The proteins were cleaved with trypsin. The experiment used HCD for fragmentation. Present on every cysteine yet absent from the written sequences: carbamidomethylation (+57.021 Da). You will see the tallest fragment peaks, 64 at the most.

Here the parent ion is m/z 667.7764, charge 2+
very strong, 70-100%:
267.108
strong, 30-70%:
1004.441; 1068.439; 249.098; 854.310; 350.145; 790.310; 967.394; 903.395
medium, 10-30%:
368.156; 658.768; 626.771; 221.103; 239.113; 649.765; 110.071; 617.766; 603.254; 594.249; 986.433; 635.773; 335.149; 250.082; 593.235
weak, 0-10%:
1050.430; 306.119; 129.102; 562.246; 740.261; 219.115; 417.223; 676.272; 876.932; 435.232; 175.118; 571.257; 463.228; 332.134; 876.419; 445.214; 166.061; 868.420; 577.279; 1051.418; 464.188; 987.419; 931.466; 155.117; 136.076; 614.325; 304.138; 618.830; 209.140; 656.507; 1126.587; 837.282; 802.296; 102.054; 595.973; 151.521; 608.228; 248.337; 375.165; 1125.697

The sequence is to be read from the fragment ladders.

Precursor m/z 667.7764, charge 2+, neutral mass 1333.538 Da.

Starting from water plus a proton (19.018), the y series reads from the C-terminus:
y1 175.118: +156.100 = R
y2 335.149: +160.031 = C(+57.02)
y3 464.188: +129.039 = E
y4 593.235: +129.047 = E
y5 740.261: +147.026 = M(+15.99)
y6 854.310: +114.049 = N
y7 967.394: +113.084 = L/I
y8 1068.439: +101.045 = T
From the last y ion to the intact peptide (MH+): 266.11 = a mass that would fit E + H

From the N-terminus, the b series, with one proton (1.007) as its origin:
b2 267.108: +266.101 = a mass that would fit E + H
b3 368.156: +101.048 = T

What the steps support is {266.101}TLNM[Oxidation]EECR; they leave the rest open. Leu and Ile weigh the same, so both are written L.

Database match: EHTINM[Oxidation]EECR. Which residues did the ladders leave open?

266.101 Da is EH, whose residues add up to 266.102.
The peptide's calculated mass is 1333.539 Da.

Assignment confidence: 99%
Explained peaks: b(2) 267.11, y(8)-CH4SO 1004.44, y(8) 1068.44, b(2)-H2O 249.10, y(6) 854.31, b(3)-H2O 350.15, y(6)-CH4SO 790.31, y(7) 967.39, y(7)-CH4SO 903.40, b(3) 368.16, p-H2O++ 658.77, a(2) 239.11, imm(H) 110.07, y(9)++ 603.25, y(9)-H2O++ 594.25, p-CH4SO++ 635.77, y(2) 335.15, y(4) 593.24, y(8)-H2O 1050.43, y(5) 740.26, y(5)-CH4SO 676.27, y(1) 175.12, y(9)-CH4SO++ 571.26, b(4)-H2O 463.23, y(8)-NH3 1051.42, y(3) 464.19, y(6)-NH3 837.28, a(1) 102.05